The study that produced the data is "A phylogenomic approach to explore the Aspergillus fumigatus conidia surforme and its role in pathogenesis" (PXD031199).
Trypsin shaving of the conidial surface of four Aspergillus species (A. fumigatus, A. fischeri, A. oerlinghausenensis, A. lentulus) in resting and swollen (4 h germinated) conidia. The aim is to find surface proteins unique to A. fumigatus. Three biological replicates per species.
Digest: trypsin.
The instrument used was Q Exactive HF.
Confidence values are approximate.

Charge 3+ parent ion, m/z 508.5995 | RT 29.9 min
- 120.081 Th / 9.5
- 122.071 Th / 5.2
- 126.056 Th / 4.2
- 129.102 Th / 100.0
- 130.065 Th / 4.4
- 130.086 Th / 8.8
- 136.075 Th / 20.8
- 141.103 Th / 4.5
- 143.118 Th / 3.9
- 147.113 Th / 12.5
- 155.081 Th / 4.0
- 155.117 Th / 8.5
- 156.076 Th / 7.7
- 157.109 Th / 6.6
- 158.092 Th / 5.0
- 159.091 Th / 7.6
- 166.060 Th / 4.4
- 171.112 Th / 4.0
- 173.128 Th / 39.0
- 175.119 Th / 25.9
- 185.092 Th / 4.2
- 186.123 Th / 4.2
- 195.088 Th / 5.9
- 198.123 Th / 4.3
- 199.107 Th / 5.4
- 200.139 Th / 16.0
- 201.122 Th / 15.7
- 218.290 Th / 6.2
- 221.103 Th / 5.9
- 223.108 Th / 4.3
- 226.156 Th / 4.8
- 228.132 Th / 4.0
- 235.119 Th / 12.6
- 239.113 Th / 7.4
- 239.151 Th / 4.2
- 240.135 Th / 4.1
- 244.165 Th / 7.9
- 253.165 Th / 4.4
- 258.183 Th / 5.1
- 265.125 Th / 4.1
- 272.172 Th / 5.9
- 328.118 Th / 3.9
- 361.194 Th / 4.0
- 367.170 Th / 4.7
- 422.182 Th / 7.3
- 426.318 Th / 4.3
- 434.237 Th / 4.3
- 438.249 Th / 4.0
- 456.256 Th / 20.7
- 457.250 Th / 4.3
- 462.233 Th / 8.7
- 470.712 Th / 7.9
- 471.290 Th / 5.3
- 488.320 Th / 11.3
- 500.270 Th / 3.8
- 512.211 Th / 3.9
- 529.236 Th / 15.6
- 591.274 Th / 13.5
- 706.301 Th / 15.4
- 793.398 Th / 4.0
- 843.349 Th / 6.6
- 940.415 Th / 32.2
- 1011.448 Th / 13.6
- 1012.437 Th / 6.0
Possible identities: {"ISIAKAPHDETGER": "secure, 99%"}
Explained intensity: 32%; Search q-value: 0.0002; Neutral mass: 1522.777 Da; Stretches of unproven order: I1-S2, I3-K5, T11-E13
Peaks accounted for:
- 120.081 Th / 9.5 ?
- 122.071 Th / 5.2 ?
- 126.056 Th / 4.2 ?
- 129.102 Th / 100.0 ?
- 130.065 Th / 4.4 ?
- 130.086 Th / 8.8 ?
- 136.075 Th / 20.8 ?
- 141.103 Th / 4.5 ?
- 143.118 Th / 3.9 ?
- 147.113 Th / 12.5 ?
- 155.081 Th / 4.0 ?
- 155.117 Th / 8.5 ?
- 156.076 Th / 7.7 ?
- 157.109 Th / 6.6 y1-H2O
- 158.092 Th / 5.0 y1-NH3
- 159.091 Th / 7.6 ?
- 166.060 Th / 4.4 ?
- 171.112 Th / 4.0 ?
- 173.128 Th / 39.0 a2
- 175.119 Th / 25.9 y1
- 185.092 Th / 4.2 ?
- 186.123 Th / 4.2 ?
- 195.088 Th / 5.9 ?
- 198.123 Th / 4.3 ?
- 199.107 Th / 5.4 ?
- 200.139 Th / 16.0 ?
- 201.122 Th / 15.7 b2
- 218.290 Th / 6.2 ?
- 221.103 Th / 5.9 ?
- 223.108 Th / 4.3 y4-NH3^2
- 226.156 Th / 4.8 ?
- 228.132 Th / 4.0 ?
- 235.119 Th / 12.6 ?
- 239.113 Th / 7.4 ?
- 239.151 Th / 4.2 ?
- 240.135 Th / 4.1 ?
- 244.165 Th / 7.9 ?
- 253.165 Th / 4.4 ?
- 258.183 Th / 5.1 ?
- 265.125 Th / 4.1 ?
- 272.172 Th / 5.9 ?
- 328.118 Th / 3.9 ?
- 361.194 Th / 4.0 ?
- 367.170 Th / 4.7 ?
- 422.182 Th / 7.3 y7^2
- 426.318 Th / 4.3 ?
- 434.237 Th / 4.3 ?
- 438.249 Th / 4.0 ?
- 456.256 Th / 20.7 ?
- 457.250 Th / 4.3 ?
- 462.233 Th / 8.7 y4
- 470.712 Th / 7.9 y8^2
- 471.290 Th / 5.3 ?
- 488.320 Th / 11.3 ?
- 500.270 Th / 3.8 ?
- 512.211 Th / 3.9 ?
- 529.236 Th / 15.6 ?
- 591.274 Th / 13.5 y5
- 706.301 Th / 15.4 y6
- 793.398 Th / 4.0 ?
- 843.349 Th / 6.6 y7
- 940.415 Th / 32.2 y8
- 1011.448 Th / 13.6 y9
- 1012.437 Th / 6.0 ?